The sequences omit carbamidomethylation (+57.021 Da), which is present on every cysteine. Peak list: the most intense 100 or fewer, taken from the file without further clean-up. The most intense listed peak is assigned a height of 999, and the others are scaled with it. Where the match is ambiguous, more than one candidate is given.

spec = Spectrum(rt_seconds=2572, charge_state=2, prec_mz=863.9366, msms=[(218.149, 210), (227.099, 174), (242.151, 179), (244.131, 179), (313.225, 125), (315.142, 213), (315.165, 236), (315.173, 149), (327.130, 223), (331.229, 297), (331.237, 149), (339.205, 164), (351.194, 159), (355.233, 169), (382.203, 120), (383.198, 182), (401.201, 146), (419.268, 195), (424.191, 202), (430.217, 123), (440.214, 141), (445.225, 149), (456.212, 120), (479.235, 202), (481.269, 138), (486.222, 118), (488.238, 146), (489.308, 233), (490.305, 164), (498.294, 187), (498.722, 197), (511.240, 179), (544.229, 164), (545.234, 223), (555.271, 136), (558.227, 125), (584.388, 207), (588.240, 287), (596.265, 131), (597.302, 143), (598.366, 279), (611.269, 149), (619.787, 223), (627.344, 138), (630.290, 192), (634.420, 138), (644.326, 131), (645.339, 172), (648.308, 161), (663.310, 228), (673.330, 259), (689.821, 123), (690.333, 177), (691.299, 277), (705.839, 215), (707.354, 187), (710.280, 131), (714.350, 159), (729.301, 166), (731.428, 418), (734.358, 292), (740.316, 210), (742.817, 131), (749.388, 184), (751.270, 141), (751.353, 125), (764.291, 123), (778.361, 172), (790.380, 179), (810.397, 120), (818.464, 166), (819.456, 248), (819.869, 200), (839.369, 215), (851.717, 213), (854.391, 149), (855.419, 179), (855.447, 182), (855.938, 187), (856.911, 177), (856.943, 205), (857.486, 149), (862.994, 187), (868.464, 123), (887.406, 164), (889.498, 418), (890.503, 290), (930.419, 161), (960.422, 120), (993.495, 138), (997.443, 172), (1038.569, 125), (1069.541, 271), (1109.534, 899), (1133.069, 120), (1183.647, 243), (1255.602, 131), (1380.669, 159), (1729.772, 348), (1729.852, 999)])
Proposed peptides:
#1 KADNDFFASLEASIAK | 99%
Modified residues: none
Calculated monoisotopic mass: 1725.8574 Da
Mass error: +0.7 ppm
Bond coverage: 10 of 15
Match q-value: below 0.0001
Organism: Caulobacter vibrioides
Precursor neutral mass: 1725.859 Da
Residues whose order the peaks leave open: K1-D3, N4-D5, A12-S13, A15-K16
Fragment assignments: {"218.149": "y2", "313.225": "y3-H2O", "315.165": "b3", "331.237": "y3", "401.201": "int. ASLE", "489.308": "y5", "498.722": "b9 2+", "544.229": "b5", "555.271": "b10 2+", "611.269": "b11-NH3 2+", "619.787": "b11 2+", "663.310": "a6", "689.821": "b13-H2O 2+", "691.299": "b6", "731.428": "y7", "818.464": "y8", "855.419": "prec-NH3 2+", "889.498": "y9", "890.503": "y9 isotope", "1109.534": "b10", "1183.647": "y11"}

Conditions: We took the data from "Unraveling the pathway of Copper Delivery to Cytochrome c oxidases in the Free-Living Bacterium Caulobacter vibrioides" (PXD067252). The sample analysed here came from Caulobacter vibrioides NA1000. Sample details: strain: NA1000; material: whole cells. Digested with trypsin. The mass spectrometer used for acquisition was timsTOF Pro.